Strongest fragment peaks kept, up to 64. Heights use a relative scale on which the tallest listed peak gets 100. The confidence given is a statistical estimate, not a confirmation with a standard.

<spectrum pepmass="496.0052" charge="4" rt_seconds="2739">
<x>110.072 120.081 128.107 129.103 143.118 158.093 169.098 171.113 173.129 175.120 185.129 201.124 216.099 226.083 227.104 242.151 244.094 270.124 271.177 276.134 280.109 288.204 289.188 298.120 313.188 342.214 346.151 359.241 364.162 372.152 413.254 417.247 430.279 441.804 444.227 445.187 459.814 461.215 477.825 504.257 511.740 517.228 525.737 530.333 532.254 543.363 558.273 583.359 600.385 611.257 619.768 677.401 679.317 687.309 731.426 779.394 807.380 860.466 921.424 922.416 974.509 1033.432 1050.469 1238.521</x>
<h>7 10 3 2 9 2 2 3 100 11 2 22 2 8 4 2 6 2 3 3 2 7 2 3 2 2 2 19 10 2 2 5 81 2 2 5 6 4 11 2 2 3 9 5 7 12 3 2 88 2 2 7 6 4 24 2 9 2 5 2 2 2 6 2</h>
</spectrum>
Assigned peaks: 110.07 immonium H | 120.08 immonium F | 143.12 GI-CO internal | 158.09 y1-NH3 | 169.10 PA internal | 171.11 GI internal | 173.13 a2 | 175.12 y1 | 185.13 IA internal | 201.12 b2 | 216.10 NE-CO internal | 226.08 NE-H2O internal | 227.10 PE internal | 242.15 GIA internal | 244.09 NE internal | 271.18 y2-NH3 | 276.13 FQ internal | 288.20 y2 | 313.19 GIAA internal | 342.21 y3-NH3 | 346.15 PEH-H2O internal | 359.24 y3 | 364.16 PEH internal | 372.15 QNE internal | 413.25 y4-NH3 | 430.28 y4 | 444.23 PAFQ internal | 461.22 PEHP internal | 504.26 b9++ | 532.25 PEHPA internal | 543.36 y5 | 558.27 PAFQN internal | 583.36 y6-NH3 | 600.39 y6 | 679.32 PEHPAF internal | 687.31 PAFQNE internal | 731.43 y7 | 860.47 y8 | 974.51 y9
Top candidate: SLPEHPAFQNEMGIAALR, confident
PTMs: none
Molecular formula: C87H137N25O26S
Mass error: +1.5 ppm
Bond coverage: 10 of 17
Source protein: TBC1 domain family member 9 (TBC1D9, Q6ZT07)

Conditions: Taxonomy: Homo sapiens. The digesting enzyme was trypsin. Ions fragmented via HCD.